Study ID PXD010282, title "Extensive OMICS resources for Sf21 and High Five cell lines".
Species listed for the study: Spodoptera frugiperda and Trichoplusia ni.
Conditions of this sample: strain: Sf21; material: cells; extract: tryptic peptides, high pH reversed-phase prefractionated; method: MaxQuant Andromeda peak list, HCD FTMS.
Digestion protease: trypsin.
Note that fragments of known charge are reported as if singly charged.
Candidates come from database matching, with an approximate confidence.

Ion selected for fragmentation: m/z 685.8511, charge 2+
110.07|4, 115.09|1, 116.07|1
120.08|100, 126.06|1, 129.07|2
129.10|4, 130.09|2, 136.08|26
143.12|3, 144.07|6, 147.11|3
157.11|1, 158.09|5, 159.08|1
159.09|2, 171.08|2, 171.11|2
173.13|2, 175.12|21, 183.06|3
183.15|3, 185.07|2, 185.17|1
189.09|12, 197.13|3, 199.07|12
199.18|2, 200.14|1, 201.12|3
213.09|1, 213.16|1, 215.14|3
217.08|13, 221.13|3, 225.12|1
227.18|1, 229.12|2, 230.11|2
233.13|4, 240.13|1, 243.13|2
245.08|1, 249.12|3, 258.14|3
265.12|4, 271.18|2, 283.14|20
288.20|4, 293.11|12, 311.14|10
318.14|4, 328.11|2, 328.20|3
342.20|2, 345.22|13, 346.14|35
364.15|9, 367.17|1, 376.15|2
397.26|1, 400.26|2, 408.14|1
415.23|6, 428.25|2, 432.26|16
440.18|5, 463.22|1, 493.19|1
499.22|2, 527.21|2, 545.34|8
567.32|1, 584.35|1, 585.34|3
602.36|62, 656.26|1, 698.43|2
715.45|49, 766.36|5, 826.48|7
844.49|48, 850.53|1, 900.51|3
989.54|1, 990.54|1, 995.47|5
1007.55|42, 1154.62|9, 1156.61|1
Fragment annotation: 175.12 = y1, 288.20 = y2, 345.22 = y3, 432.26 = y4, 545.34 = y5, 602.36 = y6, 715.45 = y7, 844.49 = y8, 1007.55 = y9, 1154.62 = y10, 217.08 = b2, 364.15 = b3, 527.21 = b4, 656.26 = b5, 157.11 = y1-H2O, 158.09 = y1-NH3, 271.18 = y2-NH3, 328.20 = y3-NH3, 415.23 = y4-NH3, 584.35 = y6-H2O, 585.34 = y6-NH3, 826.48 = y8-H2O, 989.54 = y9-H2O, 199.07 = b2-H2O, 346.14 = b3-H2O, 189.09 = a2, 499.22 = a4, 143.12 = internal IG-CO, 171.11 = internal IG, 173.13 = internal IS-CO, 201.12 = internal IS, 215.14 = internal EI-CO, 221.13 = internal TF-CO, 225.12 = internal EI-H2O, 240.13 = internal GIS-H2O, 243.13 = internal EI, 249.12 = internal TF, 258.14 = internal GIS, 265.12 = internal YE-CO, 283.14 = internal FY-CO, 293.11 = internal YE, 311.14 = internal FY, 440.18 = internal FYE, 463.22 = internal YEIG, 120.08 = Imm-F, 136.08 = Imm-Y, 990.54 = y9-H2O 13C
Possible identities:
- DTFYEIGISGLR - 99%
Modified residues: none
Elemental formula: C62H95N15O20
Bond coverage: 10 of 11
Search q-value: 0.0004
Neutral mass: 1369.688 Da
Order not shown by the fragments: D1-T2